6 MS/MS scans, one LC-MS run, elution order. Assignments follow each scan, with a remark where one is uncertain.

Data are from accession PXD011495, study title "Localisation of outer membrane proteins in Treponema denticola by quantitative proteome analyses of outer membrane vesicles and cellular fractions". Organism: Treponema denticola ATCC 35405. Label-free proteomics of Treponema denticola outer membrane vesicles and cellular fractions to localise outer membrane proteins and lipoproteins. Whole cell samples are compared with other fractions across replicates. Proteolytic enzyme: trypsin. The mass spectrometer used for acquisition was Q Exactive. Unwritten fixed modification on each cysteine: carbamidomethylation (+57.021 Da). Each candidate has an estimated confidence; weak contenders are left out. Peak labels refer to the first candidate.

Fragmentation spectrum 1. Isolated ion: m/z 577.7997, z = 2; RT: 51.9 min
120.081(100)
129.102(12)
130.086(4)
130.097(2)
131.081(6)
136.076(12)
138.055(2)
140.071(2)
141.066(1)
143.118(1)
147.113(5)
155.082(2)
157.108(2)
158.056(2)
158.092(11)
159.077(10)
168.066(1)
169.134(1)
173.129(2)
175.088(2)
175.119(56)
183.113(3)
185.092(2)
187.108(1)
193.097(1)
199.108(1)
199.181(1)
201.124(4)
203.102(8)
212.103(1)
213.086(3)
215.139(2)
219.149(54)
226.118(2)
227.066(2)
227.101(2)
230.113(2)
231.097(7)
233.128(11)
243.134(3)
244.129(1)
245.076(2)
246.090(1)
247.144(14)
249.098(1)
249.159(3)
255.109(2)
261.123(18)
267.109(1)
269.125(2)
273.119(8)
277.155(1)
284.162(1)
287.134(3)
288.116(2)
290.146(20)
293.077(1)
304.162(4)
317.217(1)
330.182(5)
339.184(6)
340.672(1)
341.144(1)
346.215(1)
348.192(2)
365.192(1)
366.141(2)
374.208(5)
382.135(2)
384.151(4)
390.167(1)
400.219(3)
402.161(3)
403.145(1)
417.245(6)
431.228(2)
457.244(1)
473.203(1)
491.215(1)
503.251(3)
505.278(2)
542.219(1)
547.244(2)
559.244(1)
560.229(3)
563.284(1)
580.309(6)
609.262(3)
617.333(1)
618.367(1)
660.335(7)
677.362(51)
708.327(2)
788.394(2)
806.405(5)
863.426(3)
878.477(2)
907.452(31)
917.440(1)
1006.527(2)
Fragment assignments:
120.081  imm F
136.076  imm Y
157.108  y1-H2O
158.092  y1-NH3
173.129  internal VT-CO
175.119  y1
183.113  internal VT-H2O
199.108  internal EP-CO
201.124  internal VT
203.102  internal TE-CO
213.086  internal TE-H2O
215.139  internal IE-CO
219.149  a2
227.101  internal EP
231.097  internal TE
233.128  internal PY-CO
243.134  internal IE
247.144  b2
249.159  internal YI-CO
261.123  internal PY
277.155  internal YI
287.134  y2-NH3
304.162  y2
330.182  b3-H2O
339.184  y5^2+
348.192  b3
374.208  internal PYI
390.167  internal EPY
400.219  y3-NH3
417.245  y3
491.215  internal TEPY
503.251  internal EPYI
563.284  y4-NH3
580.309  y4
660.335  y5-NH3
677.362  y5
788.394  y6-H2O
806.405  y6
907.452  y7
1006.527  y8
Proposed peptide: FVTEPYIER with an M+1 precursor
How sure: confident
Molecular formula: C54H80N12O16 | Intensity explained: 75% | Bonds covered: 8 of 8 | Species: Treponema denticola

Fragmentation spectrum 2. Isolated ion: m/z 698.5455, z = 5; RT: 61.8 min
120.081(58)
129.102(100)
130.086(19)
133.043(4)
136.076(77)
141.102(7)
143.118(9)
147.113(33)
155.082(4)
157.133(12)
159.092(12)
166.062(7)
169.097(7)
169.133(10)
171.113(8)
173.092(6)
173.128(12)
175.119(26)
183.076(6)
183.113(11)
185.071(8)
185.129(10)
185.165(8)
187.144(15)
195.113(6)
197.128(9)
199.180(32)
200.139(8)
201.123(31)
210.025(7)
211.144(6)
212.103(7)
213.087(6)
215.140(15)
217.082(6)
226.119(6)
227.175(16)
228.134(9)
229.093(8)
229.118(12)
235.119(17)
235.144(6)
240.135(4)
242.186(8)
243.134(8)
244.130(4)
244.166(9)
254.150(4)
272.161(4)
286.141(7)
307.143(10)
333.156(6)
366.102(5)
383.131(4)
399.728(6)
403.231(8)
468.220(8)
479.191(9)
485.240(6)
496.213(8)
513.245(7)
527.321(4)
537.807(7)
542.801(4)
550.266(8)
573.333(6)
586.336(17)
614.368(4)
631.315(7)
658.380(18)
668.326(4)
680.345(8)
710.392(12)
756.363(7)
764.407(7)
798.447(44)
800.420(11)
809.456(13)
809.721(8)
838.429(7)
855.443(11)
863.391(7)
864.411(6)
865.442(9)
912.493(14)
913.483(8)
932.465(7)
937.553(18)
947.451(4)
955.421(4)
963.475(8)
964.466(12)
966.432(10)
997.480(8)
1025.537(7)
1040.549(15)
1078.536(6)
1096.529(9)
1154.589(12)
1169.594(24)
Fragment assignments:
136.076  imm Y
175.119  y1
242.186  b2
527.321  b5
537.807  y9^2+
586.336  y10^2+
710.392  y6
800.420  b8
809.456  y7
913.483  y15^2+
937.553  y8
963.475  b9
Proposed peptide: KIDAVTDGYVGGDAYHYVYNDPHKVSLTAYR with an M+1 precursor
How sure: probable
Molecular formula: C158H231N41O49 | Intensity explained: 18% | Bonds covered: 11 of 30 | Species: Treponema denticola

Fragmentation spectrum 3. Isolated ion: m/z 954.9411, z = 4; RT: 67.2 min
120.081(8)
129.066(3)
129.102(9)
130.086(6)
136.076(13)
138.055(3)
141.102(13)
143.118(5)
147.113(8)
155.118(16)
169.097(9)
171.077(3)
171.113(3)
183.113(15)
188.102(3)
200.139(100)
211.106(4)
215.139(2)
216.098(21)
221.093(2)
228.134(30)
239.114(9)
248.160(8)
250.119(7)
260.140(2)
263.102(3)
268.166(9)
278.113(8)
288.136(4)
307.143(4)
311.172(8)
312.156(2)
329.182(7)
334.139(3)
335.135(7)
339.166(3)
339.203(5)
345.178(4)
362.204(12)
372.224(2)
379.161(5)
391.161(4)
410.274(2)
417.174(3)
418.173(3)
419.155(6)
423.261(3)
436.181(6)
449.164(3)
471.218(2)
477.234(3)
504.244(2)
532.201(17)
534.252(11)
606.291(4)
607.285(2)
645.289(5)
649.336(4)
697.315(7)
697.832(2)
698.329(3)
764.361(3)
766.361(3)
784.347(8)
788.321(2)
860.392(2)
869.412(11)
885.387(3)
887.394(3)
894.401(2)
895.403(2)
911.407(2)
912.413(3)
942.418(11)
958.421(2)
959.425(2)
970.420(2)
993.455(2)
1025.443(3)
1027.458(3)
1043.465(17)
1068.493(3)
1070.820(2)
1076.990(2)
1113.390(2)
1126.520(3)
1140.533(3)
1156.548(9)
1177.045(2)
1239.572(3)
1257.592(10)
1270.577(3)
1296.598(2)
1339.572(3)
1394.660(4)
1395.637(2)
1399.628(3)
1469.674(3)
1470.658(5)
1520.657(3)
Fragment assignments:
120.081  imm F
129.102  y1-H2O
130.086  y1-NH3
136.076  imm Y
143.118  internal GI-CO
147.113  y1
171.113  internal GI
188.102  internal TN-CO
200.139  a2
211.106  b2-NH3
215.139  internal IT
216.098  internal TN
221.093  internal YG
228.134  b2
239.114  internal TH
248.160  y2
250.119  internal NY-CO
263.102  internal FD
278.113  internal NY
311.172  b3-H2O
312.156  b3-NH3
329.182  b3
334.139  internal FDA
335.135  internal NYG
345.178  y3-NH3
362.204  y3
379.161  internal TNY
436.181  internal TNYG
449.164  internal FDAD
477.234  y4
534.252  y5
606.291  b5
697.315  y6
697.832  y13^2+
698.329  y13^2+ iso1
784.347  y7
885.387  y8
912.413  y17^2+
942.418  y9
1043.465  y10
1076.990  y20^2+
1126.520  y21^2+
1156.548  y11
1177.045  y22^2+
1257.592  y12
1270.577  b23-H2O^2+
1394.660  y13
Proposed peptide: NITNYGIFDADTHTVTLDNNNSHTITGTSYGDNTK with an M+2 precursor
How sure: probable
Molecular formula: C161H244N46O62 | Intensity explained: 65% | Bonds covered: 20 of 34 | Species: Treponema denticola

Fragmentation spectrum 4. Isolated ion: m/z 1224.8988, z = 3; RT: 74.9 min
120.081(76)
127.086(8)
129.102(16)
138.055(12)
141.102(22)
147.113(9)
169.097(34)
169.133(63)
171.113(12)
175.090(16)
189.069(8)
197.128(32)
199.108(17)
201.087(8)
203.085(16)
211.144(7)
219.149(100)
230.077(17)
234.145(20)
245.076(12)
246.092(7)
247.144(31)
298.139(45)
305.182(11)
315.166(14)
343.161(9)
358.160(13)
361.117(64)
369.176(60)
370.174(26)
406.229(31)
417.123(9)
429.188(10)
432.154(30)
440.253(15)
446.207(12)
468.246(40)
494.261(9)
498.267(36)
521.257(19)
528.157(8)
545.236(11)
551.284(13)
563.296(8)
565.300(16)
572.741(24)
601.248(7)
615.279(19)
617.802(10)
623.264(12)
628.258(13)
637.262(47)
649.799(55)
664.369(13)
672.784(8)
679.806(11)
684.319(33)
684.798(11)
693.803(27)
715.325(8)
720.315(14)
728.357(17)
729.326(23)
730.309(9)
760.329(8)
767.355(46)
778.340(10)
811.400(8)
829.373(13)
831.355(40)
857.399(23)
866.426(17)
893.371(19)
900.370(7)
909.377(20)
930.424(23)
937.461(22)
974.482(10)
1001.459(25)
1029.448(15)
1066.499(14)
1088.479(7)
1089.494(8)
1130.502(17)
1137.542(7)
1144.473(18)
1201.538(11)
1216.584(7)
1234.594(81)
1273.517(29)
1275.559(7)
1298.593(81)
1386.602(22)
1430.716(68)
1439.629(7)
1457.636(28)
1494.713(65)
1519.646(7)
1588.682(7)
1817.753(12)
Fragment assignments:
120.081  imm F
129.102  y1-H2O
147.113  y1
219.149  a2
230.077  internal GGD
234.145  y2
246.092  internal MGG
247.144  b2
298.139  internal PAE
305.182  y3
343.161  internal GGDI
358.160  internal DEL
361.117  internal MGGD
369.176  internal PAEA
370.174  internal PTGN
406.229  y4
417.123  internal EGDD
468.246  internal PAEAV
494.261  internal PVPAE
498.267  internal PTGNK
521.257  y5
565.300  internal PVPAEA
615.279  internal PAEAVM(ox)
617.802  y12-CH4SO^2+
649.799  y12^2+
684.319  y6
760.329  b14^2+
767.355  y7-CH4SO
831.355  y7
866.426  y8-CH4SO
930.424  y8
937.461  y9-CH4SO
1001.459  y9
1066.499  y10-CH4SO
1130.502  y10
1137.542  y11-CH4SO
1201.538  y11
1234.594  y12-CH4SO
1298.593  y12
1430.716  y14-CH4SO
1494.713  y14
1519.646  b14
Proposed peptide: FVPTGNKTEEGDDELAMGGDIPVPAEAVM(ox)YDTASK with an M+2 precursor
How sure: probable
Molecular formula: C157H244N38O59S2 | Intensity explained: 59% | Bonds covered: 15 of 34 | Species: Treponema denticola

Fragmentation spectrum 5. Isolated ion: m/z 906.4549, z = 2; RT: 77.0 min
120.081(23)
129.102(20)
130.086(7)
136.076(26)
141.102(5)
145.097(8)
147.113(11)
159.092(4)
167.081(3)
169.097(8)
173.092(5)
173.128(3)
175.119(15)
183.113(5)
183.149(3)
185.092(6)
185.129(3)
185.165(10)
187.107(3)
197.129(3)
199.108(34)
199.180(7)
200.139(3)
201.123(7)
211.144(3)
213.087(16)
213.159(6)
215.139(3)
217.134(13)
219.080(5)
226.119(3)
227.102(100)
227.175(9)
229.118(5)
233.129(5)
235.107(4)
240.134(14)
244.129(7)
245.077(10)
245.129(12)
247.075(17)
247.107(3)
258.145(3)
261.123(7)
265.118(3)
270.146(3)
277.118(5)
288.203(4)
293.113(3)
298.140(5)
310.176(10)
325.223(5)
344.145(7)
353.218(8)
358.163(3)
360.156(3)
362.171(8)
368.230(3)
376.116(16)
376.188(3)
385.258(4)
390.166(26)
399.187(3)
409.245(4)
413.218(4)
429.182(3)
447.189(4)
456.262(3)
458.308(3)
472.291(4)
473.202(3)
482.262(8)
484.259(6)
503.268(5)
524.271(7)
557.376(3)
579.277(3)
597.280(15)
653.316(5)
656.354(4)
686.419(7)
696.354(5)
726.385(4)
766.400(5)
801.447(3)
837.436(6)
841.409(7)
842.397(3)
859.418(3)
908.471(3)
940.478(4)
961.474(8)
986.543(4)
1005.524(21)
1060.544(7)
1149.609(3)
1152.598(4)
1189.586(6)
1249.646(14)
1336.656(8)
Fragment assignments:
120.081  imm F
129.102  y1-H2O
130.086  y1-NH3
136.076  imm Y
145.097  a2
147.113  y1
173.092  b2
240.134  internal PAA
270.146  b3
298.140  internal APE
310.176  y2
344.145  internal EDV
353.218  internal PAAL
358.163  internal LED
390.166  internal PEY
399.187  b4
409.245  y3
413.218  internal PFPA
482.262  internal PAALE
484.259  internal PFPAA
503.268  y9^2+
524.271  y4
653.316  y5
766.400  y6
837.436  y7
908.471  y8
1005.524  y9
1152.598  y10
1249.646  y11
Proposed peptide: TAPEYPFPAALEDVYK with an M+1 precursor
How sure: probable
Molecular formula: C86H123N17O26 | Intensity explained: 34% | Bonds covered: 14 of 15 | Species: Treponema denticola

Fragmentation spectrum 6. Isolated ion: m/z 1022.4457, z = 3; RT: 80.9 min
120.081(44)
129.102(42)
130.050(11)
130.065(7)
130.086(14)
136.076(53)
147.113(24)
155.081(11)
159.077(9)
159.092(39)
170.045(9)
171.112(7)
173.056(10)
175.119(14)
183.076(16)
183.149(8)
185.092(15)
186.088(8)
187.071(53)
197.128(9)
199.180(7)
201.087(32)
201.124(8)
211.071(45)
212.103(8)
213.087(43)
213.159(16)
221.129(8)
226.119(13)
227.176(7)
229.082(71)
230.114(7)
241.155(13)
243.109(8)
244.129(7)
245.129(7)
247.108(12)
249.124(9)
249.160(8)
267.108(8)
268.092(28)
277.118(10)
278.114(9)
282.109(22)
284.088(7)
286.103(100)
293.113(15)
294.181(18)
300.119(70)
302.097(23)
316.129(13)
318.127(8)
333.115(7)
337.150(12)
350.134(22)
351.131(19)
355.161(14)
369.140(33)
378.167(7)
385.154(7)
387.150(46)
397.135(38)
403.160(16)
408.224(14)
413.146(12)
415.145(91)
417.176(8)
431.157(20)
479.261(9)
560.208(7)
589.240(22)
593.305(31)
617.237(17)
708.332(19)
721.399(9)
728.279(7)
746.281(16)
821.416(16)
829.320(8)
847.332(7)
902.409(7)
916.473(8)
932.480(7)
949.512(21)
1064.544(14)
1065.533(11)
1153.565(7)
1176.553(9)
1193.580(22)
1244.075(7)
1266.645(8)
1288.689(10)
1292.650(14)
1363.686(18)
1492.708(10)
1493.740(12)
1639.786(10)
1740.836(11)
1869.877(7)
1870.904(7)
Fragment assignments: no assignments
Proposed peptide: not identified